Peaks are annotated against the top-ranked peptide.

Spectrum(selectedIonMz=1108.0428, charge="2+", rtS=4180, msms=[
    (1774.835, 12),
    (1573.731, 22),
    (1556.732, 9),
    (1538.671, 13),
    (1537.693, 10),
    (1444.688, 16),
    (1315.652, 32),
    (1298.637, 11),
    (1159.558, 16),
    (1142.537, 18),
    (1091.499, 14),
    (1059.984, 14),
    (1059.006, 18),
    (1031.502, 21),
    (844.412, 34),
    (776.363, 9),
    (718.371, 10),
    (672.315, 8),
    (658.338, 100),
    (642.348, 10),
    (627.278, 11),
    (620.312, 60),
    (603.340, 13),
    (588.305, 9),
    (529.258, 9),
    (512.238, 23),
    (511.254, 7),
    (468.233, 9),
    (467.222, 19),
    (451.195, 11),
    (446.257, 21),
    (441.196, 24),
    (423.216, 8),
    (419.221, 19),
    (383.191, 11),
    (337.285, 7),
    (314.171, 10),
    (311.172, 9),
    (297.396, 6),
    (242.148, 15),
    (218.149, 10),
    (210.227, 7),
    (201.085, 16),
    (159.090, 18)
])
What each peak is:
y2 +AK	218.149
y4 +NS	419.221
y6 +AL	603.340
y7 +D	718.371
y10 +GQQ	1031.502
y11 +Q	1159.558
y13 +GV	1315.652
y13^2+	658.338
y14 +E	1444.688
y15 +E	1573.731
b2 +AE	201.085
b3 +L	314.171
b5 +QS	529.258
b6 +I	642.348
y11-NH3	1142.537
y13-NH3	1298.637
y15-NH3	1556.732
b5-H2O	511.254
b5-NH3	512.238
internal LQ	242.148
Call: AELQSIEEGVQGQQDALNSAK, 98%
Modifications: none; Precursor mass error: -2.4 ppm; Matched intensity: 52%; Cleavages seen: 12 of 20; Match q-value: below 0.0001; Species: Homo sapiens

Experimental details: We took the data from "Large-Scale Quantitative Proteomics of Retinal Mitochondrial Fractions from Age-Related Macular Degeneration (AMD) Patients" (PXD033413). Source organism: Homo sapiens. Conditions of this sample: material: retinal pigment epithelium, organelle-enriched fraction; clinical group: no AMD (Minnesota Grading System stage 1). The digesting enzyme was trypsin. The mass spectrometer was Orbitrap Fusion Lumos.